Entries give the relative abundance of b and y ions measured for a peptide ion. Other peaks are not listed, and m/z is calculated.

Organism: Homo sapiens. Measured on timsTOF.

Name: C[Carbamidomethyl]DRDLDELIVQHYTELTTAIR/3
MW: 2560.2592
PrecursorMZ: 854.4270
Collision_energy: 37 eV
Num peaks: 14
561.336 60 y(5)
602.820 83 y(10)(2+)
674.420 100 y(6)
716.383 83 y(12)(2+)
747.854 77 b(12)(2+)
775.304 66 b(6)
803.462 68 y(7)
829.386 87 b(13)(2+)
904.346 78 b(7)
904.510 48 y(8)
1067.573 61 y(9)
1130.515 52 b(9)
1204.632 17 y(10)
1357.642 11 b(11)

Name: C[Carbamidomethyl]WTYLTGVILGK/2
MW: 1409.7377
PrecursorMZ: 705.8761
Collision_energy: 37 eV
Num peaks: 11
317.218 94 y(3)
347.117 40 b(2)
430.302 40 y(4)
448.165 100 b(3)
586.392 50 y(6)
611.228 48 b(4)
687.440 35 y(7)
800.524 38 y(8)
963.587 9 y(9)
981.450 21 b(8)
1064.635 42 y(10)

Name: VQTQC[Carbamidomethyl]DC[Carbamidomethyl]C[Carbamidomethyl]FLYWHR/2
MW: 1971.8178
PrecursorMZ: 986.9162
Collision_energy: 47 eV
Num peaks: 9
312.178 100 y(2)
329.182 93 b(3)
498.257 80 y(3)
617.271 88 b(5)
661.320 31 y(4)
774.405 49 y(5)
921.473 23 y(6)
1199.428 28 b(9)
1241.534 26 y(8)

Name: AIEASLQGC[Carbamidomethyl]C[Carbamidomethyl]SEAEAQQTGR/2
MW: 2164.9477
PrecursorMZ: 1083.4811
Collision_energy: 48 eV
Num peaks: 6
333.188 100 y(3)
472.240 40 b(5)
589.305 34 y(5)
789.385 86 y(7)
860.422 78 y(8)
1453.579 22 y(13)

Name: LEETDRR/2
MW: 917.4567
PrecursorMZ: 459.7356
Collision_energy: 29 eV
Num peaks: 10
243.134 20 b(2)
331.220 100 y(2)
372.177 24 b(3)
446.247 19 y(3)
473.224 6 b(4)
547.295 17 y(4)
588.251 40 b(5)
676.337 39 y(5)
744.352 13 b(6)
805.380 32 y(6)

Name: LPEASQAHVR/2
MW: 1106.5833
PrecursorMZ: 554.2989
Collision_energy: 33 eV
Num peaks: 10
274.187 100 y(2)
482.283 31 y(4)
498.256 87 b(5)
610.342 85 y(5)
697.374 48 y(6)
768.411 82 y(7)
834.410 87 b(8)
897.454 83 y(8)
933.479 87 b(9)
994.506 74 y(9)

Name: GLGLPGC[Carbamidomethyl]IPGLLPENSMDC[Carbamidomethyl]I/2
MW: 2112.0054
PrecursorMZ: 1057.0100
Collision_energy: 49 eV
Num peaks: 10
407.159 71 y(3)
655.323 99 b(7)
739.275 91 y(6)
768.407 75 b(8)
865.460 100 b(9)
965.370 94 y(8)
1035.566 75 b(11)
1078.454 58 y(9)
1148.650 54 b(12)
1345.613 83 y(12)

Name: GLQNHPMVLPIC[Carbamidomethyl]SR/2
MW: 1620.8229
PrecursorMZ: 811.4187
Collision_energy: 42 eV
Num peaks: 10
299.171 79 b(3)
550.273 71 b(5)
632.318 22 y(5)
647.326 46 b(6)
745.403 32 y(6)
877.435 34 b(8)
975.511 28 y(8)
990.519 100 b(9)
1072.564 84 y(9)
1360.686 35 b(12)

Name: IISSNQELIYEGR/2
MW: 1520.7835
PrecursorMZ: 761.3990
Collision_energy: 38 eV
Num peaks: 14
314.207 95 b(3)
361.183 61 y(3)
524.246 100 y(4)
637.330 67 y(5)
643.341 39 b(6)
750.414 40 y(6)
772.384 41 b(7)
879.457 45 y(7)
885.468 44 b(8)
998.552 46 b(9)
1007.516 35 y(8)
1121.559 46 y(9)
1208.591 47 y(10)
1295.623 18 y(11)